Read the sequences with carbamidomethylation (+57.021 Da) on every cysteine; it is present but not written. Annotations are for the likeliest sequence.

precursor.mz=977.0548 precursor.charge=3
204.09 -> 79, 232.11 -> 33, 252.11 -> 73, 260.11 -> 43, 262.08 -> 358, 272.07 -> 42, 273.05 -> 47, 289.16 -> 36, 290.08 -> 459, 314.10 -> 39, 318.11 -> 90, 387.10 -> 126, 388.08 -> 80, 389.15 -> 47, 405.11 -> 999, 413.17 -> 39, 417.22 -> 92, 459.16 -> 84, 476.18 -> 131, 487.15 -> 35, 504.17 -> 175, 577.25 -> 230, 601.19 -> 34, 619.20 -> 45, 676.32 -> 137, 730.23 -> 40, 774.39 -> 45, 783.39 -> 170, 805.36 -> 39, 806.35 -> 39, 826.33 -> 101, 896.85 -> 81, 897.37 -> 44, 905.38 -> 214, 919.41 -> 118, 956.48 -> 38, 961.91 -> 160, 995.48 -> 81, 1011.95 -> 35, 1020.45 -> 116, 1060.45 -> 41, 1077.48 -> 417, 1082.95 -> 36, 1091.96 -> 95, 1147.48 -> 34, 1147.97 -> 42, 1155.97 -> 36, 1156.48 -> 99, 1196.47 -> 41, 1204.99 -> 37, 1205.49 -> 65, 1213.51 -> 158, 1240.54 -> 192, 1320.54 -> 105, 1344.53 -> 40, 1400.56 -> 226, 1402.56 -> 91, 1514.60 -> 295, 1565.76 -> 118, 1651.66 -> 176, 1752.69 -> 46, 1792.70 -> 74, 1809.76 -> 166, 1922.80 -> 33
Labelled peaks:
mz,ion
289.16,y2 +NR
417.22,y3 +Q
577.25,y4 +C
676.32,y5 +V
805.36,y6 +E
919.41,y7 +N
1020.45,y8 +T
1077.48,y9 +G
1240.54,y10 +Y
1400.56,y11 +C
1514.60,y12 +N
1651.66,y13 +H
826.33,y13++
1752.69,y14 +T
1809.76,y15 +G
905.38,y15++
1922.80,y16 +I
961.91,y16++
1155.97,y19++ +ECV
1213.51,y20++ +D
1320.54,y22++ +DV
290.08,b2 +CE
405.11,b3 +D
504.17,b4 +V
619.20,b5 +D
1060.45,y9-NH3
1792.70,y15-NH3
896.85,y15-NH3++
1082.95,y18-NH3++
1147.48,y19-NH3++
1204.99,y20-NH3++
272.07,b2-H2O
387.10,b3-H2O
601.19,b5-H2O
730.23,b6-H2O
262.08,a2
476.18,a4
232.11,int. CV-CO
252.11,int. HN
260.11,int. CV
389.15,int. ECV
1156.48,y19++ M+1
1205.49,y20-NH3++ M+1
Leading candidate: CEDVDECVIGTHNCYGTNEVCQNR - 99%
Mods: only the fixed ones
Molecular formula: C114H177N37O46S4
Calculated monoisotopic mass: 2928.1531 Da
Matched intensity: 82%
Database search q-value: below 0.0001
From protein: EGF-like domain-containing protein (DPMN_004896, A0A9D4MSG1)
Protein positions: 229-252
Observed mass: 2928.143 Da

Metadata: The origin of the sample is Dreissena polymorpha. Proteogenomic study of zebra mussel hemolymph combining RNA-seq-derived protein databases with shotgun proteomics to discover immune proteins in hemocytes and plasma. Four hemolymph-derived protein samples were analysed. Proteins were proteolysed with trypsin. Measured on Q Exactive.